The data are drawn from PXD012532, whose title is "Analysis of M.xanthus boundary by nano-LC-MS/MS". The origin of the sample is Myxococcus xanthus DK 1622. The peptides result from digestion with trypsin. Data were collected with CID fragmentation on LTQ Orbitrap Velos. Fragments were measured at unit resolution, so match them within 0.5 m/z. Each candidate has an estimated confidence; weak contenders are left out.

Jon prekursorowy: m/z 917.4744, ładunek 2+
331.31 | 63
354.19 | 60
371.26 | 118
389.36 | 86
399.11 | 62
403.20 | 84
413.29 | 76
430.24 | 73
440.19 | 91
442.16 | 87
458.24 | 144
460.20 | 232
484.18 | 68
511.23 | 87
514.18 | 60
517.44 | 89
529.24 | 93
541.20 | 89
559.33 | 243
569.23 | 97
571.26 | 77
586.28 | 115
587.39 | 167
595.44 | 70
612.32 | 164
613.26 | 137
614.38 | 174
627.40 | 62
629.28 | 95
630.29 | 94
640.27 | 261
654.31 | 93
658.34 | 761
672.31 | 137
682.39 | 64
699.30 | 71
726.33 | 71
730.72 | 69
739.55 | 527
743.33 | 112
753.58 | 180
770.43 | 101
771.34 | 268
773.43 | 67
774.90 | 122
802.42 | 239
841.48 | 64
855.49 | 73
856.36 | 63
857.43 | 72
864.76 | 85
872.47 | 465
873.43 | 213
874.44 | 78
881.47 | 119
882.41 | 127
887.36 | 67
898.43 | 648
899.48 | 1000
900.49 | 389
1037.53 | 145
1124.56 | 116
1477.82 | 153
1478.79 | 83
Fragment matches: 739.55 is y15^2+, 1477.82 is y15, 1037.53 is y11, 774.90 is y16^2+, 1124.56 is y12, 770.43 is y8, 1478.79 is y15 M+1, 571.26 is y6, 699.30 is y7, 841.48 is y9
Top hit: TALAPQQSPVAAQTHAGVS
ID confidence: good, 90%
Modified residues: none
Calculated mass: 1832.9381 Da
Mass error: -2.1 ppm
Intensity explained: 14%
Bonds covered: 8 of 18
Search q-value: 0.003
Organism: Myxococcus xanthus
Neutral mass: 1832.934 Da